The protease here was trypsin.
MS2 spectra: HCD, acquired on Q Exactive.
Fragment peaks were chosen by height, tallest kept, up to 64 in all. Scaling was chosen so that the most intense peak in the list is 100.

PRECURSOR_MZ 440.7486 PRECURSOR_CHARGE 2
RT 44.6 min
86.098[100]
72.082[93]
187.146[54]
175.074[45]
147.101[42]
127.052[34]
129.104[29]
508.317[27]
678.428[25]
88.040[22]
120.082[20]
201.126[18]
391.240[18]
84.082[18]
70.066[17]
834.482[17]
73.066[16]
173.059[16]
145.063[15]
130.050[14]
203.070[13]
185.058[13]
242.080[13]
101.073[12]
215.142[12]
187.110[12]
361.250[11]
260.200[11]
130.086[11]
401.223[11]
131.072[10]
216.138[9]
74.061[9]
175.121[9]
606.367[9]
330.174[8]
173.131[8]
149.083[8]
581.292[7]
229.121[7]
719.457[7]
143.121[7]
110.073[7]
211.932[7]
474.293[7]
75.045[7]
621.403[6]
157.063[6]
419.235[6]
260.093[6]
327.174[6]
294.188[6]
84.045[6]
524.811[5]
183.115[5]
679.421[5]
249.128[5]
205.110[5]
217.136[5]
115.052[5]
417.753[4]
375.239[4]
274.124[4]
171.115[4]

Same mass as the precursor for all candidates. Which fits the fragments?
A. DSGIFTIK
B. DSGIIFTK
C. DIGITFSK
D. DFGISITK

A

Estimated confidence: firm
Annotated peaks: 74.061 imm(T), 84.082 imm(K-NH3), 86.098 imm(L/I), 88.040 a1, 120.082 imm(F), 129.104 y1-H2O, 130.086 y1-NH3, 175.074 a2, 185.058 b2-H2O, 203.070 b2, 242.080 b3-H2O, 260.093 b3, 260.200 y2, 361.250 y3, 419.235 int(GIFT), 508.317 y4, 621.403 y5, 678.428 y6